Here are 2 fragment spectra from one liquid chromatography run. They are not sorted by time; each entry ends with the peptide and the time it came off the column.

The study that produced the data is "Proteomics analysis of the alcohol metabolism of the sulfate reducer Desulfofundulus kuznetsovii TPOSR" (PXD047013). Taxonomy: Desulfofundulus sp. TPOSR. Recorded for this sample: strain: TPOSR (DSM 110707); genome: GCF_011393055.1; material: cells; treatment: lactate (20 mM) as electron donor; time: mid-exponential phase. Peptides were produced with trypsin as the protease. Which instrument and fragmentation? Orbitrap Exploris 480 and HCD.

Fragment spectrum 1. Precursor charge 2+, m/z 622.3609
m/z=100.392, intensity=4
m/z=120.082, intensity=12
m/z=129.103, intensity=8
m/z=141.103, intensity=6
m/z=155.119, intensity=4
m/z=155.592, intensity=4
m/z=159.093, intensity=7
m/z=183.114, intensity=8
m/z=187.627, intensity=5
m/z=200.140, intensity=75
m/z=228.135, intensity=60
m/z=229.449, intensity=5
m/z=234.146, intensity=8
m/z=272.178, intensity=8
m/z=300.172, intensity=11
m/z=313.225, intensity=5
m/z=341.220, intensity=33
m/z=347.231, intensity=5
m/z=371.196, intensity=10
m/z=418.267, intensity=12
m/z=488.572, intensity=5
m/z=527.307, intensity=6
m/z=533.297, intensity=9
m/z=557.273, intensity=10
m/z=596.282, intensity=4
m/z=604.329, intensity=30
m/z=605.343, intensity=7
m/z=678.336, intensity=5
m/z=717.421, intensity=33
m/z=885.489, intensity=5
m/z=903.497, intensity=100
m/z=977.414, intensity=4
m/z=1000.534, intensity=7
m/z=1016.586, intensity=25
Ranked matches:
  NLIWIADALSK (confidence 0.99)
Peak identities: [(129.103, "y1-H2O+"), (159.093, "immonium W"), (200.140, "a2+"), (228.135, "b2+"), (234.146, "y2+"), (272.178, "internal IW-CO"), (300.172, "internal IW"), (313.225, "a3+"), (341.220, "b3+"), (347.231, "y3+"), (371.196, "internal IADA"), (418.267, "y4+"), (527.307, "b4+"), (533.297, "y5+"), (604.329, "y6+"), (717.421, "y7+"), (885.489, "y8-H2O+"), (903.497, "y8+"), (1016.586, "y9+")]
Retention time: 44.3 min

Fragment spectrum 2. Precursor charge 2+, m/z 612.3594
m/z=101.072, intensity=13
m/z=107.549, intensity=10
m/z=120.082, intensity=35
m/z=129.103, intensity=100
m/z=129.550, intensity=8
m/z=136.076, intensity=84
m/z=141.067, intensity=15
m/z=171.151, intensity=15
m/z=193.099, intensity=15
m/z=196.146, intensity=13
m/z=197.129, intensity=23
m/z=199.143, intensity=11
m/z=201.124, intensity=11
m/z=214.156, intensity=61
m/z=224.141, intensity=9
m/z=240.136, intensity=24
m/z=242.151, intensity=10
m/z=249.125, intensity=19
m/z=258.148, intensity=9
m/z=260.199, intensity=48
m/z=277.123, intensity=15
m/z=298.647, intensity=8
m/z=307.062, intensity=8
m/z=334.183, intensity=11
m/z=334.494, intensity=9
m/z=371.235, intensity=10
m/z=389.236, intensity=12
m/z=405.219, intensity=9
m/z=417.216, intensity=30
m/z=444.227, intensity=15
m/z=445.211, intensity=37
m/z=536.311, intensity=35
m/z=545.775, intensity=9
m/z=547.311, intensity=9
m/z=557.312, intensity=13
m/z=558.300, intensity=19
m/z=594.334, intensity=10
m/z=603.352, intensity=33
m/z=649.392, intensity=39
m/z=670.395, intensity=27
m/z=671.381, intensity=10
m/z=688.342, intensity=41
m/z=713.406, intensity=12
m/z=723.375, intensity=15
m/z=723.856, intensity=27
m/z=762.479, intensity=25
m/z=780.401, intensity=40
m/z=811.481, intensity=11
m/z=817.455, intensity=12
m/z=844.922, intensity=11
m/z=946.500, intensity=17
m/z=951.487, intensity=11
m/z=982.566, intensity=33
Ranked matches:
  QLGYILFEKL (confidence 0.99)
Peak identities: [(101.072, "a1+"), (120.082, "immonium F"), (136.076, "immonium Y"), (214.156, "a2+"), (224.141, "b2-H2O+"), (240.136, "internal EK-H2O"), (242.151, "b2+"), (258.148, "internal EK"), (260.199, "y2+"), (371.235, "y3-H2O+"), (389.236, "y3+"), (444.227, "b4-H2O+"), (445.211, "b4-NH3+"), (536.311, "y4+"), (557.312, "b5-H2O+"), (558.300, "b5-NH3+"), (603.352, "precursor-H2O++"), (649.392, "y5+"), (670.395, "b6-H2O+"), (671.381, "b6-NH3+"), (762.479, "y6+"), (817.455, "b7-H2O+"), (946.500, "b8-H2O+"), (982.566, "y8+")]
Retention time: 43.8 min